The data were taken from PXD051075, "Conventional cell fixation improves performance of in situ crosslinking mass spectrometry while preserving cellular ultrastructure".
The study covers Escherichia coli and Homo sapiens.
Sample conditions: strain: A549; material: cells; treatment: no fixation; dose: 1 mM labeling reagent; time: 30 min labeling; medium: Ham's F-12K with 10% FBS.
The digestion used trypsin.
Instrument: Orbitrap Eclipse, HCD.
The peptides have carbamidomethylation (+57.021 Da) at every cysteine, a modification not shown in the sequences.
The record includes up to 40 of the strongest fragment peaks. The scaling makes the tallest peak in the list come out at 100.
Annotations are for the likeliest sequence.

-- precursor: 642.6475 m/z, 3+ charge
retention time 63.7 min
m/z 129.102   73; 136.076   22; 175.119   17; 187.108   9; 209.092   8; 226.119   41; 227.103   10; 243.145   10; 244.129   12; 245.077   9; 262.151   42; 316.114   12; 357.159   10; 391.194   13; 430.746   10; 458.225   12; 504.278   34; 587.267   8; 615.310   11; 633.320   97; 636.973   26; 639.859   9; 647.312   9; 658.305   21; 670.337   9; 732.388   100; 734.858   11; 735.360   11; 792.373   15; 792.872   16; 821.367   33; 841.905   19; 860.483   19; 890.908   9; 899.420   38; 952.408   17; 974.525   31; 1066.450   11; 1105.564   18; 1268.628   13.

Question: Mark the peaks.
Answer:
136.076	imm. Y
175.119	y1+
226.119	b2-H2O+
227.103	b2-NH3+
243.145	int(NK)
244.129	b2+
245.077	int(DE)
262.151	y2+
316.114	int(DEA)
391.194	y3+
430.746	y7++
458.225	b4+
504.278	y4+
587.267	b5+
615.310	y5-H2O+
633.320	y5+
636.973	parent-NH3+++
647.312	b11++
658.305	b6+
670.337	y11++
732.388	y6+
734.858	y12++
735.360	y12++ M+1
792.373	y13++
792.872	y13++ M+1
821.367	b7+
841.905	y14++
860.483	y7+
890.908	y15-NH3++
899.420	y15++
952.408	b8+
974.525	y8+
1066.450	b9+
1105.564	y9+
1268.628	y10+

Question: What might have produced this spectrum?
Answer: KDVDEAYMNKVELESR (0.99)

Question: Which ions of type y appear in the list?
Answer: y1, y2, y3, y4, y5, y6, y7, y8, y9, y10, y11, y12, y13, y14 and y15.

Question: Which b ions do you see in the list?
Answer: b2, b4, b5, b6, b7, b8, b9 and b11.

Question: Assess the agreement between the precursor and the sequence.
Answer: With a calculated m/z of 642.6473, the error comes to +0.3 ppm.

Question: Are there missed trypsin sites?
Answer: The chain stayed uncut after K1 and K10, which makes 2.